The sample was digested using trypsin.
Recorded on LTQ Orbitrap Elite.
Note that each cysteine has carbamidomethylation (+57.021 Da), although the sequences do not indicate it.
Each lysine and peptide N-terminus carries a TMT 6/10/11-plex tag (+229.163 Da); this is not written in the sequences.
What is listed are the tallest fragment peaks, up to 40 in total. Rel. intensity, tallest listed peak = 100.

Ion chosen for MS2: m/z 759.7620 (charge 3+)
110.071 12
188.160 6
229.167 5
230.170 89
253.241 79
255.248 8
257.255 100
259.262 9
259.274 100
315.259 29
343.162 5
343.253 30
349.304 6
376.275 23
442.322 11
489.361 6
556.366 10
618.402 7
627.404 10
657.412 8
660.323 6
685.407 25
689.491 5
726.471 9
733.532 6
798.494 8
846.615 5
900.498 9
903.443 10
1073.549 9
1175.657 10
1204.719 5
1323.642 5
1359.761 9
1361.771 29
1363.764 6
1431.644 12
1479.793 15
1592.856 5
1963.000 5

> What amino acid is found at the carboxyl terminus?
Lysine [K].

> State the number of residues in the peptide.
Peptide length = 13 residues.

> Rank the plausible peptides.
IVNEICDENDLKK
Reliability: 99%

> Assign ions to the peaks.
230.17 intact tag | 343.25 b1 | 315.26 a1 | 685.41 b4 | 376.28 y1 | 1479.79 y8 | 442.32 b2 | 556.37 b3 | 1073.55 b7 | 798.49 b5 | 657.41 a4 | 733.53 y2 | 1204.72 y6 | 343.16 VNE internal | 846.62 y3 | 1592.86 y9